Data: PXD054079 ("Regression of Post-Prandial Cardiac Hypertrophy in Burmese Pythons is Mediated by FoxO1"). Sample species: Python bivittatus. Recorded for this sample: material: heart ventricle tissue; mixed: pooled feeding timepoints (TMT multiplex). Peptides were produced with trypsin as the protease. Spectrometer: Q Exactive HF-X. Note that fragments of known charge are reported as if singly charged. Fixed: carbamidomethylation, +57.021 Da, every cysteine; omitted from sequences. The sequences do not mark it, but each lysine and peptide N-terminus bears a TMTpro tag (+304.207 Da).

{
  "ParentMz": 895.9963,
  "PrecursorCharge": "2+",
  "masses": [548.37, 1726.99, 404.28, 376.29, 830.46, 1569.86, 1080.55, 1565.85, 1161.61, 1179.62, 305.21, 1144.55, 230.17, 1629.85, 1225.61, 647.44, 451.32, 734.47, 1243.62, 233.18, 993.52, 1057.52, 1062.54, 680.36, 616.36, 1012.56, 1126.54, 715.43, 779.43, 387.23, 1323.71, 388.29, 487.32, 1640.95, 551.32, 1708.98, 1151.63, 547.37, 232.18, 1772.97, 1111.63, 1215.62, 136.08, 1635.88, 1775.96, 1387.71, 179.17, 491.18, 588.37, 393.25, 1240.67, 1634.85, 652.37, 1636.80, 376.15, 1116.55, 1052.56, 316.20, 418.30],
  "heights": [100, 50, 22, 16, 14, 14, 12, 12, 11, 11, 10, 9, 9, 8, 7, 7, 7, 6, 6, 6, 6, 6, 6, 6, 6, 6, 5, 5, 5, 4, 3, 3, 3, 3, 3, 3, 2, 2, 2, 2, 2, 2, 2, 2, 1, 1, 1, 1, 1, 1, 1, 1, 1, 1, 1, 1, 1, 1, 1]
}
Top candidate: VM[Oxidation]EVDYSVPK
Assignment confidence: 99%
Modified residues: oxidation on M2; Formula: C68[13C]14H133N13[15N]4O24S; Theoretical neutral mass: 1789.9781 Da; Error: -0.0 ppm; Intensity explained: 66%; Cleavages seen: 8 of 9; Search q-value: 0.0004; Taxon: Python bivittatus; Neutral mass: 1789.978 Da
Identified fragments:
- immonium Y, 136.08
- intact tag, 305.21
- M[Oxidation]EV internal, 376.15
- a1, 376.29
- b1, 404.28
- y1, 451.32
- b2-64, 487.32
- M[Oxidation]EVD internal, 491.18
- y2, 548.37
- b2, 551.32
- b3-64, 616.36
- y3, 647.44
- a3, 652.37
- b3, 680.36
- b4-64, 715.43
- y4, 734.47
- b4, 779.43
- b5-64, 830.46
- b6-64, 993.52
- y6, 1012.56
- b6, 1057.52
- b7-64, 1080.55
- y7, 1111.63
- a7, 1116.55
- b7-18, 1126.54
- b7, 1144.55
- b8-64, 1179.62
- a8, 1215.62
- b8-18, 1225.61
- y8, 1240.67
- b8, 1243.62
- y9-64, 1323.71
- y9, 1387.71